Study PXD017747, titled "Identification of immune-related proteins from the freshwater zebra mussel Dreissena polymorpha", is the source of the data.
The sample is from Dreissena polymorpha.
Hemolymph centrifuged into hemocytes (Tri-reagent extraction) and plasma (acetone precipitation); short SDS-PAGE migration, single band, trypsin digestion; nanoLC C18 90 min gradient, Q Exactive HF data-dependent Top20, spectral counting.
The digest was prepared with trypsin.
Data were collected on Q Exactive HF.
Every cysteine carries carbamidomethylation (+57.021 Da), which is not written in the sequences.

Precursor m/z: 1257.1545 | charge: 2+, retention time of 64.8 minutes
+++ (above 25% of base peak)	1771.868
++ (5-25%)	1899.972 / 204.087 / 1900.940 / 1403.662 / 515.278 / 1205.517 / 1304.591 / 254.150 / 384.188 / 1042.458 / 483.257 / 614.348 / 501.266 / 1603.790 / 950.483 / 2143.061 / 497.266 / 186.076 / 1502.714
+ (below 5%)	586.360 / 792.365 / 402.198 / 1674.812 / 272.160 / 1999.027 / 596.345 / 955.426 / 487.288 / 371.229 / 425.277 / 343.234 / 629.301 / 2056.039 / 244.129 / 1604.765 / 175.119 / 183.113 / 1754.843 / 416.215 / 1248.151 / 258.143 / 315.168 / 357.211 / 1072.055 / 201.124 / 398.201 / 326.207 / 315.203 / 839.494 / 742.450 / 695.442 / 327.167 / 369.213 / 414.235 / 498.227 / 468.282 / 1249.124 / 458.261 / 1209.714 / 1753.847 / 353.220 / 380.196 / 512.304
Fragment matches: [(1771.87, "y15"), (1899.97, "y16"), (1403.66, "y11"), (515.28, "b6"), (1205.52, "y9"), (1304.59, "y10"), (254.15, "b3-H2O"), (1042.46, "y8"), (614.35, "b7"), (1603.79, "y13"), (950.48, "y16++"), (2143.06, "y19"), (497.27, "b6-H2O"), (1502.71, "y12"), (586.36, "a7"), (792.37, "y6"), (1674.81, "y14"), (272.16, "b3"), (1999.03, "b19"), (596.35, "b7-H2O"), (955.43, "y7"), (487.29, "a6"), (371.23, "b4"), (343.23, "a4"), (629.30, "y5"), (2056.04, "y18"), (244.13, "int VSG"), (175.12, "y1"), (183.11, "b2-H2O"), (1754.84, "y15-NH3"), (1248.15, "precursor-H2O++"), (258.14, "int SAV"), (315.17, "int AVSG"), (1072.06, "y19++"), (201.12, "b2"), (839.49, "b9"), (742.45, "b8"), (369.21, "int PATV"), (498.23, "y4-NH3"), (468.28, "int PATVV"), (458.26, "b5"), (1209.71, "b13"), (1753.85, "y15-H2O"), (353.22, "b4-H2O")]
ID: ISAVSGVKPATVVVYSYYNPNER
Assignment confidence: 99%
Competing matches: none close
Modifications: none | Elemental formula: C114H177N29O35 | Explained intensity: 78% | Bond coverage: 19 of 22 | Source protein: Alpha-macroglobulin receptor-binding domain-containing protein (DPMN_108714, A0A9D4K9B6) | Position in protein: 272-294 | Observed mass: 2512.294 Da